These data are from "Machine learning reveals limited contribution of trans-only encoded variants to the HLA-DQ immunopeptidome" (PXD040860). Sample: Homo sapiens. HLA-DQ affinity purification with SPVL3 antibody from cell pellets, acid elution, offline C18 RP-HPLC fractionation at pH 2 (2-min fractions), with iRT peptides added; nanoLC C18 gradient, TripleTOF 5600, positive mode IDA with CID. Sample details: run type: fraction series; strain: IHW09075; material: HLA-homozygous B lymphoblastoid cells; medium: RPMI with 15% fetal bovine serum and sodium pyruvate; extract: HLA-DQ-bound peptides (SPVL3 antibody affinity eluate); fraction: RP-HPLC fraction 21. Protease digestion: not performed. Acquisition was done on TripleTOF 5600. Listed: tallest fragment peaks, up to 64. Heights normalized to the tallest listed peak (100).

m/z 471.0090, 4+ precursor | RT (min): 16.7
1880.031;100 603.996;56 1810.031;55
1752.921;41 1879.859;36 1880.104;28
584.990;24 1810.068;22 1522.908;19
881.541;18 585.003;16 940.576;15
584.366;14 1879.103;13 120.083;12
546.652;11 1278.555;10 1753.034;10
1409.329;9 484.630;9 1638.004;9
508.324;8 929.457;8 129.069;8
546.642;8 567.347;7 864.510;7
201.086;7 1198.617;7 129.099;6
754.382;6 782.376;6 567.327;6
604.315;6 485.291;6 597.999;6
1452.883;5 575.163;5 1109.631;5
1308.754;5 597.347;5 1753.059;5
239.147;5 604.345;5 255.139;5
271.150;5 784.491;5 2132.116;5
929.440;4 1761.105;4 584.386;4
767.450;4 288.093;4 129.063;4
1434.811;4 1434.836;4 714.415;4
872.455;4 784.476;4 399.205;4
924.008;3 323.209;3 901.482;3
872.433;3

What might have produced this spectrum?
  AGDDAPRAVFPSIVGRPR, near certain, 99%

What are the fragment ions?
120.083 -> immonium F | 129.063 -> b2 | 255.139 -> y2-17 | 484.630 -> y13^3 | 485.291 -> y4 | 508.324 -> y14^3 | 546.642 -> y15^3 | 567.327 -> y5-17 | 584.366 -> y5 | 584.990 -> y16^3 | 603.996 -> y17^3 | 767.450 -> y7-17 | 784.476 -> y7 | 864.510 -> y8-17 | 881.541 -> y8 | 1109.631 -> y10-18 | 1434.836 -> y13-17 | 1522.908 -> y14 | 1752.921 -> y16 | 1810.031 -> y17

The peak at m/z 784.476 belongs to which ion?
The peak at m/z 784.476 is assigned to y7, which represents the last 7 residues (SIVGRPR), charge 1+.

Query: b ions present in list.
b2.

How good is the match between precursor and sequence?
m/z (calc) = 471.0077; error = +2.8 ppm.

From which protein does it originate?
Actin, cytoplasmic 2 (ACTG1, P63261), residues 22 to 39; the same sequence is also encoded elsewhere (other genes: 8).